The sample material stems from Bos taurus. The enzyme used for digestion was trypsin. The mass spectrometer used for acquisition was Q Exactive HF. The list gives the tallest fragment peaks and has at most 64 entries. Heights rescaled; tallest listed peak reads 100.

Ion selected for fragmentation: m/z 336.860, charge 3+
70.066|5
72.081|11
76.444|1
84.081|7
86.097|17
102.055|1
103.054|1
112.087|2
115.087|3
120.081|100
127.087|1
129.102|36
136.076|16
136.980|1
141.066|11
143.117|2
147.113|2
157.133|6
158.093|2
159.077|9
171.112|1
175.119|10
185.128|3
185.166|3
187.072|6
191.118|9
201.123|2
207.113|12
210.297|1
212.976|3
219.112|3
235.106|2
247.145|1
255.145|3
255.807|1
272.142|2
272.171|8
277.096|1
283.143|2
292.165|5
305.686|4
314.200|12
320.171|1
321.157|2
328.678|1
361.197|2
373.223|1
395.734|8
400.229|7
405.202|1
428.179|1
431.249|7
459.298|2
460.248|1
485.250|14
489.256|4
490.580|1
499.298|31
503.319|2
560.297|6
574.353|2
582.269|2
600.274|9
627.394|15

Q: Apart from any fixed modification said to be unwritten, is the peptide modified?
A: No, none to report.

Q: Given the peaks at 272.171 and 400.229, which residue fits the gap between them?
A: The interval measures 128.058 and matches glutamine (Q), residue mass 128.059.

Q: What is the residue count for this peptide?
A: Residue count: 8.

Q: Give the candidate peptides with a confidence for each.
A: FAYKVQPR
Confidence: 99%

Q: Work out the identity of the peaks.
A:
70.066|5 imm(P)
72.081|11 imm(V)
76.444|1 none
84.081|7 imm(K-NH3)
86.097|17 none
102.055|1 none
103.054|1 none
112.087|2 imm(R-NH3)
115.087|3 none
120.081|100 imm(F)
127.087|1 none
129.102|36 none
136.076|16 imm(Y)
136.980|1 none
141.066|11 none
143.117|2 none
147.113|2 none
157.133|6 none
158.093|2 y1-NH3
159.077|9 none
171.112|1 none
175.119|10 y1
185.128|3 none
185.166|3 none
187.072|6 none
191.118|9 a2
201.123|2 none
207.113|12 internal AY-CO
210.297|1 none
212.976|3 none
219.112|3 b2
235.106|2 internal AY
247.145|1 none
255.145|3 y2-NH3
255.807|1 none
272.142|2 none
272.171|8 y2
277.096|1 none
283.143|2 none
292.165|5 internal YK
305.686|4 y5-NH3++
314.200|12 y5++
320.171|1 none
321.157|2 none
328.678|1 none
361.197|2 none
373.223|1 none
395.734|8 y6++
400.229|7 y3
405.202|1 none
428.179|1 none
431.249|7 y7++
459.298|2 none
460.248|1 none
485.250|14 none
489.256|4 none
490.580|1 none
499.298|31 y4
503.319|2 none
560.297|6 none
574.353|2 none
582.269|2 none
600.274|9 none
627.394|15 y5

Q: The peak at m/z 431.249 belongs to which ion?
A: It is y7++ at m/z 431.249: the last 7 residues (AYKVQPR), charge 2+.